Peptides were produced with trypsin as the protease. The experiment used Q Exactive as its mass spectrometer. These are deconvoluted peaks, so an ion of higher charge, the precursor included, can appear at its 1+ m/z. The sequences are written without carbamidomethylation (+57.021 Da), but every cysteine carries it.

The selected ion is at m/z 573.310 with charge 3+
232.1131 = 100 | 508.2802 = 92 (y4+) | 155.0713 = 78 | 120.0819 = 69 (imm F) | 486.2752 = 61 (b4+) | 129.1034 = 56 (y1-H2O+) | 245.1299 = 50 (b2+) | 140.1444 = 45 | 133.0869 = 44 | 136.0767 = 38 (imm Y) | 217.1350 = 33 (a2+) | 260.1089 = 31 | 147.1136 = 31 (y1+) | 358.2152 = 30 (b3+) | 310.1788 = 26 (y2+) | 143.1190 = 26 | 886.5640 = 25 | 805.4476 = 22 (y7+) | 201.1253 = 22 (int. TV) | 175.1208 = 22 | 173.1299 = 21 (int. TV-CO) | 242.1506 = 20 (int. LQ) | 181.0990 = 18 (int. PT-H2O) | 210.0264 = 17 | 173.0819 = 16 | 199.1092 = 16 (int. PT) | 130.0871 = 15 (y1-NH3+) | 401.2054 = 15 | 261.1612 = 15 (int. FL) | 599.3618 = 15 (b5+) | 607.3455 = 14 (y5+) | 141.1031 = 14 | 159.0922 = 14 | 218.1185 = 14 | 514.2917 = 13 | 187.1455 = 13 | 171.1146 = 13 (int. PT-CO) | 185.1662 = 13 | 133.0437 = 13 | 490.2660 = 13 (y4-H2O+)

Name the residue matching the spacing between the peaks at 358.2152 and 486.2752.
Observed 128.0600, residue mass 128.0586, matched to glutamine (Q).

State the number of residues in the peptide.
Residues: 15.

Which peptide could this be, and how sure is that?
PFLQLAQDPTVPTYK (99%)

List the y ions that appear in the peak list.
y1, y2, y4, y5 and y7.

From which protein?
PH and SEC7 domain-containing protein 4 (PSD4, Q8NDX1), residues 765 to 779.